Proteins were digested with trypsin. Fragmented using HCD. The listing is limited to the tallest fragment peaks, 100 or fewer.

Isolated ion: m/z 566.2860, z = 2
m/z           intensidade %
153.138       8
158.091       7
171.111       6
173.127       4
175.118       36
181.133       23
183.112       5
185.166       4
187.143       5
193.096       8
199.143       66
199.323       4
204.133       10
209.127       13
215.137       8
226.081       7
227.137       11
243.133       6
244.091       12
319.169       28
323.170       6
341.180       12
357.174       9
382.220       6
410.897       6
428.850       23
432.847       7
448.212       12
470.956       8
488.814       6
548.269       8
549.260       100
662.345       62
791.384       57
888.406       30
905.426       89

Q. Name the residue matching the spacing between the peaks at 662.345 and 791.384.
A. The step is 129.039; glutamate (E) has residue mass 129.043 and matches it.

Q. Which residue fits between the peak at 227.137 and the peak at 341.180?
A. The step is 114.043; asparagine (N) has residue mass 114.043 and matches it.

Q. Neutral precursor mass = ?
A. The expression (m/z − 1.00728) × 2 evaluates to 1130.557 Da.

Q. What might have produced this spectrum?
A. (+42.01)-ALNEITESGR (secure, 99%)

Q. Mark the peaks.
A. y1 175.118, y3 319.169, y4 448.212, y5 549.260, y6 662.345, y7 791.384, y8 905.426, b2 227.137, b3 341.180, y1-NH3 158.091, y8-NH3 888.406, b2-H2O 209.127, b3-H2O 323.170, a2 199.143, internal IT-CO 187.143, internal IT 215.137, internal NE-H2O 226.081, internal EI 243.133, internal NE 244.091, internal LNE 357.174

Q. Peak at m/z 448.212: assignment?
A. The peak at m/z 448.212 is the ion y4, which here means the last 4 residues (ESGR), charge 1+.

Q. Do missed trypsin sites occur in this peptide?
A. No.